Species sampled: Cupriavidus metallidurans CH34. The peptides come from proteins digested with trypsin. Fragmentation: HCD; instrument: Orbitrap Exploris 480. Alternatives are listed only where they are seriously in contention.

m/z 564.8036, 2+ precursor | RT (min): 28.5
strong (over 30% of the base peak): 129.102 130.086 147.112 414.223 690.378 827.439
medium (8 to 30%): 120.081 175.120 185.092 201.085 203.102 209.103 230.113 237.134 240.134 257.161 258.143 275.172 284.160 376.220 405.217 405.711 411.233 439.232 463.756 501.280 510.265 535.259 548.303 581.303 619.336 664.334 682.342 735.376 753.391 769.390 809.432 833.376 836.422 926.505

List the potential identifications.
TTVHAATATQK (99%)

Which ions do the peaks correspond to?
129.10 -> y1-H2O | 690.38 -> y7 | 414.22 -> y8 2+ | 147.11 -> y1 | 827.44 -> y8 | 130.09 -> y1-NH3 | 203.10 -> b2 | 619.34 -> y6 | 439.23 -> b4 | 185.09 -> b2-H2O | 209.10 -> internal-HA | 258.14 -> y2-NH3 | 463.76 -> y9 2+ | 510.27 -> b5 | 411.23 -> a4 | 376.22 -> y3 | 664.33 -> b7-H2O | 237.13 -> internal-VH | 753.39 -> b8 | 581.30 -> b6 | 836.42 -> b9-H2O | 405.22 -> y8-H2O 2+ | 257.16 -> y2-H2O | 926.51 -> y9 | 548.30 -> y5 | 405.71 -> y8-NH3 2+ | 735.38 -> b8-H2O | 230.11 -> internal-TQ | 275.17 -> y2 | 284.16 -> b3-H2O | 682.34 -> b7 | 809.43 -> y8-H2O

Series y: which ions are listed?
y1, y2, y3, y5, y6, y7, y8 and y9.

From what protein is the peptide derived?
Glyceraldehyde-3-phosphate dehydrogenase (cbbG1, Q1LN78), residues 176 to 186 (other genes whose proteins hold it: 1).

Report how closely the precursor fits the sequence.
theoretical_mz=564.8040; error=-0.7 ppm.

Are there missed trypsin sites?
Count: 0.